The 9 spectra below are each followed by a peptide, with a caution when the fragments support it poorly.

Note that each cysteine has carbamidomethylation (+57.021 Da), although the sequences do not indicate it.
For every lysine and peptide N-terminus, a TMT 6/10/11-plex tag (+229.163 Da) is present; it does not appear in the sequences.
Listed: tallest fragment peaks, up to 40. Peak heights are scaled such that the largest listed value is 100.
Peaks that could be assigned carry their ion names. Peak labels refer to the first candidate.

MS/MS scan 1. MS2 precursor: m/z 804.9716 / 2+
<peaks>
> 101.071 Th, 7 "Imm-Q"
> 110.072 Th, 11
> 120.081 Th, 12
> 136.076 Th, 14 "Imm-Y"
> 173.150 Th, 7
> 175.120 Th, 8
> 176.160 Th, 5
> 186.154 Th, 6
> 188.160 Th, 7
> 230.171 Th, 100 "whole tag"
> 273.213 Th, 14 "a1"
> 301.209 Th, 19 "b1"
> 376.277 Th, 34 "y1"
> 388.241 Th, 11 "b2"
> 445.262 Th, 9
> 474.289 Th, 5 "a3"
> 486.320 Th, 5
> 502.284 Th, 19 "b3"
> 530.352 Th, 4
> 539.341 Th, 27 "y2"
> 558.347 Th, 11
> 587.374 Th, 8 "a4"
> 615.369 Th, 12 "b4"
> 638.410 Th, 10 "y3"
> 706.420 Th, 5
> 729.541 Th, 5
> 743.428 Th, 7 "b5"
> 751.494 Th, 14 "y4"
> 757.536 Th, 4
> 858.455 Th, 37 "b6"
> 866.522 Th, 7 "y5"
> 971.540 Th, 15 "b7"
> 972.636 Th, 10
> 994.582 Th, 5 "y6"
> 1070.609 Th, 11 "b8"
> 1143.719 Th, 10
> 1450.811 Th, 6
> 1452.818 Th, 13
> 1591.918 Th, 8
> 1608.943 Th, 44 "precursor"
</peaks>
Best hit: ASNLQDLVYK
Estimated confidence: firm, 99%
PTMs: only the fixed ones | Bond coverage: 9 of 9

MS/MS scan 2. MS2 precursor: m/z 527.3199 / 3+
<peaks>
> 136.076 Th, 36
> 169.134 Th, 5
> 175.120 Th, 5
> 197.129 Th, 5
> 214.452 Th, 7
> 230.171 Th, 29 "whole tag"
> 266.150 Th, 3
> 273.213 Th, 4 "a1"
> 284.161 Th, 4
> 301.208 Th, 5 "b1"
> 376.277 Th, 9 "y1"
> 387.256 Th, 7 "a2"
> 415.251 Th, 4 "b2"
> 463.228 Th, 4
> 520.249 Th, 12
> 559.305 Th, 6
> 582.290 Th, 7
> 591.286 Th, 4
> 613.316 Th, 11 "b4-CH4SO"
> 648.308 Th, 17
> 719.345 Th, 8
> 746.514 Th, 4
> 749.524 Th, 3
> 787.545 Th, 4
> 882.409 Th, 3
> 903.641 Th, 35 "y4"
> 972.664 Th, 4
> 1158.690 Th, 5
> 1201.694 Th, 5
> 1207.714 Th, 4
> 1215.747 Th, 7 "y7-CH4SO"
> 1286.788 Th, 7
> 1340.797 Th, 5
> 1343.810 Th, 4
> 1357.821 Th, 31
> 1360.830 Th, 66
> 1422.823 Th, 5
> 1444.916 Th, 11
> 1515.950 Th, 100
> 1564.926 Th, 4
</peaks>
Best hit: ANM(ox)DGLKK
Estimated confidence: good, 90%
PTMs: oxidation on M3 | Bond coverage: 4 of 7

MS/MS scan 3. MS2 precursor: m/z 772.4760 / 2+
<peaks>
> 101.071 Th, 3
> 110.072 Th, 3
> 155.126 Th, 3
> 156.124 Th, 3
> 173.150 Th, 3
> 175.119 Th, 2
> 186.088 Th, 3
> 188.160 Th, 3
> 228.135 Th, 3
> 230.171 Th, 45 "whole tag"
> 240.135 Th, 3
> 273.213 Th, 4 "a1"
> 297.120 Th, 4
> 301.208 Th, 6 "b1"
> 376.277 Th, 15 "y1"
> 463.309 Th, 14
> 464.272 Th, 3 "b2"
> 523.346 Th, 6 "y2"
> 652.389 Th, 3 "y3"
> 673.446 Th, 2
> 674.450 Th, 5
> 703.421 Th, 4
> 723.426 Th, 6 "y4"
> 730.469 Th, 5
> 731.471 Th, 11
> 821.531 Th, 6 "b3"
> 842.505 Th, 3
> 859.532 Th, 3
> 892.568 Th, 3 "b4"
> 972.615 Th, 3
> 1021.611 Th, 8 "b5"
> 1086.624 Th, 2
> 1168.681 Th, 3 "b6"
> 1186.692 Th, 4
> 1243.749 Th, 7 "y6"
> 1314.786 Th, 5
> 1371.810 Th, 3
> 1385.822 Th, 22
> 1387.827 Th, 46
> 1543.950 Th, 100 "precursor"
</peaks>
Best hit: AYKAEFK
Estimated confidence: firm, 99%
PTMs: only the fixed ones | Bond coverage: 6 of 6

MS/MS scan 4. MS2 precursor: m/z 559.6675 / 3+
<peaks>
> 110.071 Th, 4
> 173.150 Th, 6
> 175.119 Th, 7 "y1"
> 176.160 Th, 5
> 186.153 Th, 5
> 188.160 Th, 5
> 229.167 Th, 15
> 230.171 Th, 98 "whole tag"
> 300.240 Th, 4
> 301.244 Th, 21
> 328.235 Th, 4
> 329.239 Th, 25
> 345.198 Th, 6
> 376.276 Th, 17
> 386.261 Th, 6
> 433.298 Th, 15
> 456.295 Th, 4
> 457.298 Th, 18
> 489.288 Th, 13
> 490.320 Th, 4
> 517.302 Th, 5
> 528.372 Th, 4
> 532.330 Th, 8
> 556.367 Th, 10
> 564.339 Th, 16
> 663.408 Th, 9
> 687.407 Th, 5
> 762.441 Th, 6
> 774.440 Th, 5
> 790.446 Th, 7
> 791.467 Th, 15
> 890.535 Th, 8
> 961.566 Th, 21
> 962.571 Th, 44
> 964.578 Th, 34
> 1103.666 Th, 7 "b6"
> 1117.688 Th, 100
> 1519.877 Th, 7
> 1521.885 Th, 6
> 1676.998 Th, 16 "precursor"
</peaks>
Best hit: KMSLGQLQSAR
Estimated confidence: tentative, 60%

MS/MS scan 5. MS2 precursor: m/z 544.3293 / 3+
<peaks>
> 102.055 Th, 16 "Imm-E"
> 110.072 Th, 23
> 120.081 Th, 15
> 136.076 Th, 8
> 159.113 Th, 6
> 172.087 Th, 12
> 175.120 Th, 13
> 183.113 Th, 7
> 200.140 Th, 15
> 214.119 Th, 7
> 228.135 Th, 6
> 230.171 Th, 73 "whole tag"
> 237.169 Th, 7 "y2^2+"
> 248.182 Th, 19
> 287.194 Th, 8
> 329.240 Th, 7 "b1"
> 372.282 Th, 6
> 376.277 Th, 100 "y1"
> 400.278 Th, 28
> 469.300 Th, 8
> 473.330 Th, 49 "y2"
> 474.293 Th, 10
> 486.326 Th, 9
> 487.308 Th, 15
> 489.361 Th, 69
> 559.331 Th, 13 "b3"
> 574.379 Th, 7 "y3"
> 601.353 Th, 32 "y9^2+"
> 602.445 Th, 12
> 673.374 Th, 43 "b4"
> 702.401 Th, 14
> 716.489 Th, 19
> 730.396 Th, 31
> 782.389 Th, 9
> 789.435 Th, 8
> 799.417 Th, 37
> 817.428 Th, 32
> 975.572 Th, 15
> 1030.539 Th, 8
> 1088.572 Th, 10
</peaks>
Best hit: VTENLASLTPK
Estimated confidence: firm, 99%
PTMs: only the fixed ones | Bond coverage: 7 of 10

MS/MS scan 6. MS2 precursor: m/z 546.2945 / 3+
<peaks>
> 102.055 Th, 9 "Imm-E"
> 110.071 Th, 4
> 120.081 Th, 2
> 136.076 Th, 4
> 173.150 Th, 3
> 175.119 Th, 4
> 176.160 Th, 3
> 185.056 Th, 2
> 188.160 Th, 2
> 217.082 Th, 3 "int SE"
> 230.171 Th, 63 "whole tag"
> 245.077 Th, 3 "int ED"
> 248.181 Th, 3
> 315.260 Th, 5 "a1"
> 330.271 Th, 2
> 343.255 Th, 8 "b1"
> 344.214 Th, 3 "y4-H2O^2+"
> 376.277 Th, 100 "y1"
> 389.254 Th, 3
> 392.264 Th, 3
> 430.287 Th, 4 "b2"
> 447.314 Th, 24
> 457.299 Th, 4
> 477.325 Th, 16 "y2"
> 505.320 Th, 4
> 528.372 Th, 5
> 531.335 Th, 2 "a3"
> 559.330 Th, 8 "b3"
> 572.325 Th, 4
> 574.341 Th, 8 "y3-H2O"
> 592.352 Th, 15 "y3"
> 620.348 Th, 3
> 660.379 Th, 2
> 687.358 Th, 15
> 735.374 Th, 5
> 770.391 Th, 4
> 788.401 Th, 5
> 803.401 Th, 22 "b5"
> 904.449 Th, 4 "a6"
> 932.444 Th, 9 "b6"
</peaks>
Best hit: ISEEDELDTK
Estimated confidence: firm, 99%
PTMs: only the fixed ones | Bond coverage: 8 of 9

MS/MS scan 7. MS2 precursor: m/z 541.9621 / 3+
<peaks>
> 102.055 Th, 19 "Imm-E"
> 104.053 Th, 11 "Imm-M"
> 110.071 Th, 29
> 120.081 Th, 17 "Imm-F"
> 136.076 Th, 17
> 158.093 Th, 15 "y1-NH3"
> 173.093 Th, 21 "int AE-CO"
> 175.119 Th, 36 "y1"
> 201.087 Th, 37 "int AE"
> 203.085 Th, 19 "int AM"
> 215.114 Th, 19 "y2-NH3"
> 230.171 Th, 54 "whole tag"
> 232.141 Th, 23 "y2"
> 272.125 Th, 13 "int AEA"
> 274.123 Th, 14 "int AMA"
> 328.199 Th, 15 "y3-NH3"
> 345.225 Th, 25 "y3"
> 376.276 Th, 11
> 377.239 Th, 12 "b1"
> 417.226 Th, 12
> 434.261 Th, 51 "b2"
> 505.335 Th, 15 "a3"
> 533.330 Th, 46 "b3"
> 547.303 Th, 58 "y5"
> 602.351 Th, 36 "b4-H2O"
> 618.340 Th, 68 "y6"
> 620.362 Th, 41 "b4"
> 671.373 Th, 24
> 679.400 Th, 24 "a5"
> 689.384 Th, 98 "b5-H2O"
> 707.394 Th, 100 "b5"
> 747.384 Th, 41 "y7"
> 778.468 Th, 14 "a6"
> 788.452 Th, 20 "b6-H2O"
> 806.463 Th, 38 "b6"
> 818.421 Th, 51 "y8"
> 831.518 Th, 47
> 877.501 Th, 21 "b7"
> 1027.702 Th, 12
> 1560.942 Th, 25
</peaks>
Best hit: FGVSSVAEAMALGR
Estimated confidence: firm, 99%
PTMs: only the fixed ones | Bond coverage: 12 of 13

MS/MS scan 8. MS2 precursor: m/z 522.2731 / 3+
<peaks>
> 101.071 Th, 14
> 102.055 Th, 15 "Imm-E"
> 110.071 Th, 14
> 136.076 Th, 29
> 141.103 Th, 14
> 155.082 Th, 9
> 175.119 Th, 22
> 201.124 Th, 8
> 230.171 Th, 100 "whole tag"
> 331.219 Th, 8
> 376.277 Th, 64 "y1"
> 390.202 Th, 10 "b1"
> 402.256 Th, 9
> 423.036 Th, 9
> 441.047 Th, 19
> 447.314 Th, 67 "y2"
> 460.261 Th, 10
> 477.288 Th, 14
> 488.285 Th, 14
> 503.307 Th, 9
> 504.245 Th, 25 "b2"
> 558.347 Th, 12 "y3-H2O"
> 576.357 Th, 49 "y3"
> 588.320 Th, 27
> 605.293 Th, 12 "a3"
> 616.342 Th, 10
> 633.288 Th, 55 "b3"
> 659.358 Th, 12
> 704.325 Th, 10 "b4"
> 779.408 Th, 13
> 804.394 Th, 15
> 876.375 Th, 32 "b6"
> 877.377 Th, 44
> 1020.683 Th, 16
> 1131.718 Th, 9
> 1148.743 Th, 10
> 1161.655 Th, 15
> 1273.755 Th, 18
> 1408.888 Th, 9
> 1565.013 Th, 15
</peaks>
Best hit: CNEAGDIEAK
Estimated confidence: firm, 99%
PTMs: only the fixed ones | Bond coverage: 8 of 9

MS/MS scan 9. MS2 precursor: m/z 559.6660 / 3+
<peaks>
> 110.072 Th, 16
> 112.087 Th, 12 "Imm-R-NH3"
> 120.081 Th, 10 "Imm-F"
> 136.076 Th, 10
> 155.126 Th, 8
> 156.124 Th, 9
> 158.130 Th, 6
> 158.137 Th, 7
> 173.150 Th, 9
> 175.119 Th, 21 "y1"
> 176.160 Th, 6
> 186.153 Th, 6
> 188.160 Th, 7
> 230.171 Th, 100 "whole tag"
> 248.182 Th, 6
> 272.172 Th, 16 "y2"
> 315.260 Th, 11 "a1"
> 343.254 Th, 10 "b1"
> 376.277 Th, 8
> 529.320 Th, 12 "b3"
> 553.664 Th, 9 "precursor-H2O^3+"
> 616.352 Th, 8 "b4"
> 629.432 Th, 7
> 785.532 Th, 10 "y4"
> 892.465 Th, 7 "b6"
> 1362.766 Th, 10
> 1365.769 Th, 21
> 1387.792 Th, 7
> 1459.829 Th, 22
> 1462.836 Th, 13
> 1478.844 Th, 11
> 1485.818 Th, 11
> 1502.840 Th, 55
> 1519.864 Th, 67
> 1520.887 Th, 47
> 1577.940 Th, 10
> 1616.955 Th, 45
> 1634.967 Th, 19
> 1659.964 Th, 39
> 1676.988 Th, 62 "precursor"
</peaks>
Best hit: LGESFEKRPR
Estimated confidence: firm, 99%
PTMs: only the fixed ones | Bond coverage: 6 of 9

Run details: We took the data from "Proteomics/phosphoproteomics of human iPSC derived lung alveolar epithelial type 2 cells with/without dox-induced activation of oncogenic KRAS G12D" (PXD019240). The sample analysed here came from Homo sapiens. Proteins were subjected to digestion with trypsin. The spectra were recorded on Q Exactive HF-X. Note that fragments of known charge are reported as if singly charged.